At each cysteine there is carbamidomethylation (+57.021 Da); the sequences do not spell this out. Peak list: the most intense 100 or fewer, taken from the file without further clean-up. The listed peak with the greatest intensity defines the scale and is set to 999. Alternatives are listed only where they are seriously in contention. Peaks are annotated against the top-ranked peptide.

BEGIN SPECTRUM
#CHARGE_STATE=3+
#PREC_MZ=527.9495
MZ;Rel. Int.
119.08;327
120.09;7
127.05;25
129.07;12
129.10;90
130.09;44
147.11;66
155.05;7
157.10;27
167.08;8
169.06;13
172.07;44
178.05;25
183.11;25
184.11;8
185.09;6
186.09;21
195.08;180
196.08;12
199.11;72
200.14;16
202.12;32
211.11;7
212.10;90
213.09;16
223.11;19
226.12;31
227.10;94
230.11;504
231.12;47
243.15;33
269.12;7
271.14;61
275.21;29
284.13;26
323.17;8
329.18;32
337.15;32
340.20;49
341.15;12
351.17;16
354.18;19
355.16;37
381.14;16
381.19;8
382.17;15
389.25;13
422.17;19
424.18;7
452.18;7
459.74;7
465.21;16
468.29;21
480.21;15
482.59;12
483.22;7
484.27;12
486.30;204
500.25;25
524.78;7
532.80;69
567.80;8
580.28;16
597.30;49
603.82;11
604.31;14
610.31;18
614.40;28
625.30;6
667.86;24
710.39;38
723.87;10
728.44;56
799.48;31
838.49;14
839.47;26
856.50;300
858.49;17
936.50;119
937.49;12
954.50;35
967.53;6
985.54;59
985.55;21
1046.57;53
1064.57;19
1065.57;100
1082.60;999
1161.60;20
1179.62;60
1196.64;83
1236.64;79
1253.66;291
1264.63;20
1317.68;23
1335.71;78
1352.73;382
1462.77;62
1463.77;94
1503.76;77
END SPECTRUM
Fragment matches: 147.11 is y1 | 275.21 is y2 | 389.25 is y3 | 486.30 is y4 | 614.40 is y5 | 728.44 is y6 | 799.48 is y7 | 856.50 is y8 | 985.55 is y9 | 1082.60 is y10 | 1196.64 is y11 | 1253.66 is y12 | 1352.73 is y13 | 230.11 is b2 | 329.18 is b3 | 500.25 is b5 | 597.30 is b6 | 129.10 is y1-H2O | 130.09 is y1-NH3 | 468.29 is y4-H2O | 839.47 is y8-NH3 | 967.53 is y9-H2O | 484.27 is y9-H2O++ | 1065.57 is y10-NH3 | 532.80 is y10-H2O++ | 1179.62 is y11-NH3 | 1236.64 is y12-NH3 | 1335.71 is y13-NH3 | 667.86 is y13-H2O++ | 1463.77 is y14-NH3 | 212.10 is b2-H2O | 213.09 is b2-NH3 | 483.22 is b5-NH3 | 580.28 is b6-NH3 | 202.12 is a2 | 129.07 is int(GA) | 157.10 is int(VG) | 172.07 is int(GN) | 186.09 is int(AN) | 199.11 is int(PE-CO) | 227.10 is int(PE) | 243.15 is int(NK) | 269.12 is int(GNP) | 271.14 is int(VGN) | 284.13 is int(PEG) | 340.20 is int(NKP) | 341.15 is int(NPE) | 355.16 is int(PEGA) | 231.12 is b2 M+1
Best hit: TQVGNPEGANKPNKK (confident, 99%)
PTMs: none
Chemical formula: C66H112N22O23
Backbone bonds with an ion: 13 of 14
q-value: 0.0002
Protein match: Fructose-bisphosphate aldolase (SMACR_08213, A0A8S8ZDL3)
Location: 316-330
Taxon: Sordaria macrospora
Residues whose order the peaks leave open: T1-Q2

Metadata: The material is from Sordaria macrospora. Sample details: material: mycelium; medium: Sordaria Westergaard's medium with 50 nM biotin and 40 mg/L arginine; time: 4 days growth; treatment: biotin boost 10 µM, 30 min; extract: biotin affinity purification (Strep-Tactin). Digestion was done with trypsin. Which instrument? Q Exactive HF. Charge deconvolution was applied to those fragments whose charge was readable.